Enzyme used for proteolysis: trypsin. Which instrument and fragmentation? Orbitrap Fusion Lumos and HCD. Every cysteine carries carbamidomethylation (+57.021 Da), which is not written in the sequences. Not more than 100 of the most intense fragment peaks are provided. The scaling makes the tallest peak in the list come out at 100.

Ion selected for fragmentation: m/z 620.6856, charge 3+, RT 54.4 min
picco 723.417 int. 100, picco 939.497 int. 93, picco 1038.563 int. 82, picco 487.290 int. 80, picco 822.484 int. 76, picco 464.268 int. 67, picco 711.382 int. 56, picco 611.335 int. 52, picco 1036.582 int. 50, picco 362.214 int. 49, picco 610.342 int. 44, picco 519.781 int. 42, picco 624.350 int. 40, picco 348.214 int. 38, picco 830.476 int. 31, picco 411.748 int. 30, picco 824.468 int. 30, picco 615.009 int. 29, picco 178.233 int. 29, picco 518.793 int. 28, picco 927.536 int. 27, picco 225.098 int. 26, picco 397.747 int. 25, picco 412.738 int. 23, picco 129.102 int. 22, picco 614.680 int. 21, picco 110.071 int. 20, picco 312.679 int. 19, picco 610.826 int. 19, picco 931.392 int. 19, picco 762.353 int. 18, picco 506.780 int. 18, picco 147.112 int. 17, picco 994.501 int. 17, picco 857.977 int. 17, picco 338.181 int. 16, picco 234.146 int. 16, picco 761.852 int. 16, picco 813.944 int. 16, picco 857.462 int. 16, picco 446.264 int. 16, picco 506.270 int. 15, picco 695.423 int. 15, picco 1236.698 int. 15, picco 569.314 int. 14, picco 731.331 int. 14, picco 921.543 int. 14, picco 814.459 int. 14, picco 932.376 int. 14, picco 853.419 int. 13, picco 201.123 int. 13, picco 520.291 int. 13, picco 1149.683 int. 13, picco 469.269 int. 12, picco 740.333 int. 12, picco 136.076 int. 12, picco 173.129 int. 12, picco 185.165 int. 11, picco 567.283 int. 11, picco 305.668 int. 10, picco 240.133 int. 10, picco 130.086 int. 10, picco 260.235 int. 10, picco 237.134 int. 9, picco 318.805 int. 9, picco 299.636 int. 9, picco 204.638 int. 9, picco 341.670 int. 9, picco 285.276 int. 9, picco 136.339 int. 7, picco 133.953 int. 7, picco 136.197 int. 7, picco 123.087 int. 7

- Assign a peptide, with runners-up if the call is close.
  1. VPREQIVVDLSHPGVSK (confidence 0.99)

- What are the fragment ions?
  110.071 Imm-H, 129.102 y1-18, 130.086 y1-17, 147.112 y1, 173.129 internal-LS-28, 201.123 internal-LS, 225.098 internal-SH, 234.146 y2, 305.668 b5(2+), 312.679 y6(2+), 338.181 internal-LSH, 362.214 b6(2+), 411.748 b7(2+), 412.738 y8(2+), 464.268 b4-18, 487.290 y5, 518.793 b9(2+), 519.781 y10(2+), 569.314 y11(2+), 610.342 b5, 614.680 prec-18(3+), 615.009 prec-17(3+), 624.350 y6, 695.423 a6, 711.382 y7, 723.417 b6, 813.944 b15(2+), 822.484 b7, 824.468 y8, 857.462 b16(2+), 921.543 b8, 939.497 y9, 1036.582 b9, 1038.563 y10, 1149.683 b10, 1236.698 b11